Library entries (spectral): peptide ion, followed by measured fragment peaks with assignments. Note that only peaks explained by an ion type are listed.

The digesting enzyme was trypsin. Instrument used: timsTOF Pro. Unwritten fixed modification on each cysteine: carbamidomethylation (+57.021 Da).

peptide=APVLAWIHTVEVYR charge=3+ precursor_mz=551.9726
239.112 91 HT internal
381.247 62 b4
420.220 60 y3-NH3
437.228 63 WIH internal
437.245 126 y3
451.265 71 IHTV internal
548.277 80 y4-H2O
566.289 155 y4
601.817 69 y9 2+
637.333 56 y10 2+
665.360 460 y5
743.413 90 y12 2+
766.405 999 y6
885.452 380 y7-H2O
903.464 944 y7
1016.554 446 y8
1202.623 195 y9
1273.654 38 y10
Confidence: almost certain

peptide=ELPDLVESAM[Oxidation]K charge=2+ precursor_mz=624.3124
276.137 35 y2-H2O
294.149 47 y2
301.183 31 y3-CH4SO
326.170 400 LPD internal
328.185 29 DLV internal
342.201 50 LVE internal
365.181 55 y3
388.220 75 y4-CH4SO
425.235 61 PDLV internal
437.202 37 b4-H2O
452.215 240 y4
455.213 50 b4
494.248 62 y9-H2O 2+
517.259 142 y5-CH4SO
563.247 54 y5-H2O
581.256 329 y5
616.327 299 y6-CH4SO
641.308 126 PDLVES internal
680.324 362 y6
729.408 119 y7-CH4SO
793.409 262 y7
844.433 240 y8-CH4SO
908.439 321 y8
941.492 383 y9-CH4SO
1005.487 999 y9
Confidence: almost certain

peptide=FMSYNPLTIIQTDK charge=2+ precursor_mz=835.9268
251.104 60 SY internal
251.118 196 a2
279.115 77 b2
348.134 114 b3-H2O
365.144 62 SYN internal
366.142 98 b3
488.252 97 YNPL internal
491.246 213 y4
496.186 40 MSYN internal
511.199 47 b4-H2O
604.325 216 y5
615.258 90 a5
626.228 106 b5-NH3
643.255 87 b5
717.418 165 y6
818.460 297 y7
931.544 128 y8
1010.577 102 y9-H2O
1028.596 999 y9
1142.636 67 y10
1143.638 69 y10 13C
1305.708 88 y11
1392.736 67 y12
Confidence: almost certain

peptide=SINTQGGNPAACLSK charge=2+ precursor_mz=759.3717
315.165 63 b3
344.157 49 NTQ internal
347.228 115 y3
398.203 62 b4-H2O
416.209 248 b4
507.255 346 y4
513.245 63 PAACL internal
526.263 90 b5-H2O
578.294 234 y5
583.276 73 b6-H2O
600.281 104 PAACLS internal
641.290 201 b7-NH3
650.306 168 y13-H2O 2+
746.384 854 y7
772.352 80 b8
860.424 92 y8
917.450 333 y9
974.467 999 y10
1085.508 59 y11-NH3
1102.525 568 y11
1203.573 327 y12
1299.610 325 y13-H2O
1300.594 243 y13-NH3
1317.615 355 y13
Confidence: almost certain